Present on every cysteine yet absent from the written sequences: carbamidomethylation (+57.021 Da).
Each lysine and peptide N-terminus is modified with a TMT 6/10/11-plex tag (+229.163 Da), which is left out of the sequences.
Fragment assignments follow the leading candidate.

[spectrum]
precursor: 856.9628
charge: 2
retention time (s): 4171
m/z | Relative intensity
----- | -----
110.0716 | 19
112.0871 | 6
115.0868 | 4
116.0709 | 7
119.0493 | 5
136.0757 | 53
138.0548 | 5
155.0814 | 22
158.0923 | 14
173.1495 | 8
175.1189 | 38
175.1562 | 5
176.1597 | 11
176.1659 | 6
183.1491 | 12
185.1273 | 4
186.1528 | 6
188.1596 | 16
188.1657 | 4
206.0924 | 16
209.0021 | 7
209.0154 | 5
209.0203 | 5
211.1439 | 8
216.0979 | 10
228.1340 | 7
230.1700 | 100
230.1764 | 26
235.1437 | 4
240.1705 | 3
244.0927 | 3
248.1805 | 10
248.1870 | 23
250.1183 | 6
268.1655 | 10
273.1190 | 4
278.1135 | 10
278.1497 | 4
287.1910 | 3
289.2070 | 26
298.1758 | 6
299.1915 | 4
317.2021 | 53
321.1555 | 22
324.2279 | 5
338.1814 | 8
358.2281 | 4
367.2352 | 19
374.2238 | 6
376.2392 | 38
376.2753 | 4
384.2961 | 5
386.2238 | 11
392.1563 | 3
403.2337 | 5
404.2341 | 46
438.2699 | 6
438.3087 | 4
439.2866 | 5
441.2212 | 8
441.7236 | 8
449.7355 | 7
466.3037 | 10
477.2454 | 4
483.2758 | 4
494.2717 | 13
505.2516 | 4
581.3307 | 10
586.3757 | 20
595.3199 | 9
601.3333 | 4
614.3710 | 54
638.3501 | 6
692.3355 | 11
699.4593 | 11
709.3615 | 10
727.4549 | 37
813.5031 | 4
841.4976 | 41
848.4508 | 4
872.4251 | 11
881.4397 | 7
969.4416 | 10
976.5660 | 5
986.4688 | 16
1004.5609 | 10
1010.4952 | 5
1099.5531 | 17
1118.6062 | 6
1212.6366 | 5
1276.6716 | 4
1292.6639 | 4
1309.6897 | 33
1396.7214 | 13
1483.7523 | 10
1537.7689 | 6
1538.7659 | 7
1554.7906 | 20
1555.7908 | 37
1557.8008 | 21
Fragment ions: 175.12: y1, 338.18: y2, 494.27: y4, 595.32: y5, 709.36: y6, 872.43: y7, 986.47: y8, 1099.55: y9, 1212.64: y10, 1309.69: y11, 1396.72: y12, 317.20: b1, 404.23: b2, 614.37: b4, 727.45: b5, 841.50: b6, 1004.56: b7, 1118.61: b8, 1276.67: b10, 158.09: y1-NH3, 321.16: y2-NH3, 477.25: y4-NH3, 692.34: y6-NH3, 969.44: y8-NH3, 1292.66: y11-NH3, 386.22: b2-H2O, 483.28: b3-H2O, 289.21: a1, 376.24: a2, 586.38: a4, 699.46: a5, 813.50: a6, 976.57: a7, 848.45: precursor-NH3++, 183.15: PL-CO internal, 211.14: PL internal, 216.10: NT internal, 228.13: LN internal, 250.12: NY-CO internal, 273.12: NTG internal, 278.11: NY internal, 298.18: SPL internal, 324.23: PLL internal, 392.16: NYN internal, 438.27: PLLN internal, 601.33: PLLNY internal, 112.09: imm. R-NH3, 136.08: imm. Y, 230.17: intact tag
Top hit: SSPLLNYNTGVYR (confident)
Modifications: only the fixed ones
Chemical formula: C74[13C]4H122N19[15N]O23
Intensity explained: 65%
Bond coverage: 12 of 12
Protein match: Protein FAM83B (FAM83B, Q5T0W9)
Protein positions: 975-987
Species: Homo sapiens
Observed mass: 1711.911 Da
Order not fixed by the main ion series: none

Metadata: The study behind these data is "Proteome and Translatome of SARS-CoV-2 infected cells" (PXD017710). This one is from Homo sapiens. Recorded for this sample: run type: fraction series; material: cells; fraction: 5. The digesting enzyme was trypsin. Spectra from Q Exactive HF, fragmentation method HCD.